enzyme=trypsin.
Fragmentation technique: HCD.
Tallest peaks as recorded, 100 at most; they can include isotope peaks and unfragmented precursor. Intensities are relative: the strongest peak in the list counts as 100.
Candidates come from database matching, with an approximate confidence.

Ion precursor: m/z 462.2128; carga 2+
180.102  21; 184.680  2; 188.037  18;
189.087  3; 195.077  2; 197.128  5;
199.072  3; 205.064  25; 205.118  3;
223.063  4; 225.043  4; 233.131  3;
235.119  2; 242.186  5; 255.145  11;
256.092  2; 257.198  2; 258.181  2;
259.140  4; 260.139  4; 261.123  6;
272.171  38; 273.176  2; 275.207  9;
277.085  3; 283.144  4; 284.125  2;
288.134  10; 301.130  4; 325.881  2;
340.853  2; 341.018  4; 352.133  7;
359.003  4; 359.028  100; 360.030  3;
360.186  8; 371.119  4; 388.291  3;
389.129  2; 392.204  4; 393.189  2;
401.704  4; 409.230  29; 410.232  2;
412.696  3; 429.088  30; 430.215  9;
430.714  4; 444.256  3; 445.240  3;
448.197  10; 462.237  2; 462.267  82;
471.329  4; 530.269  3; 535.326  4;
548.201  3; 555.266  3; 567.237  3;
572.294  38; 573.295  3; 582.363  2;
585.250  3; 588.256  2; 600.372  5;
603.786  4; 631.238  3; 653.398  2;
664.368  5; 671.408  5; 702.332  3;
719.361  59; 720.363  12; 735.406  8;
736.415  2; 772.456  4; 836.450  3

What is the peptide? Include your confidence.
GM(ox)FYHPR (confidence 99%)

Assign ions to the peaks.
- 272.171: y2
- 409.230: y3
- 572.294: y4
- 719.361: y5
- 360.186: y5^2
- 205.064: b2
- 352.133: b3
- 255.145: y2-NH3
- 392.204: y3-NH3
- 555.266: y4-NH3
- 702.332: y5-NH3
- 288.134: b3-CH4SO
- 588.256: b5-CH4SO
- 430.215: parent-CH4SO^2
- 448.197: internal-FYH
- 273.176: y2 isotope
- 410.232: y3 isotope
- 430.714: parent-CH4SO^2 isotope
- 573.295: y4 isotope
- 720.363: y5 isotope
Probably mixed in: LM(ox)GDDTAEM(ox)IKK, charge 3, m/z 461.89; its peaks: y2 275.207, y3 388.291, y4 535.326, b5 548.201, y5 664.368, y6 735.406, y7 836.450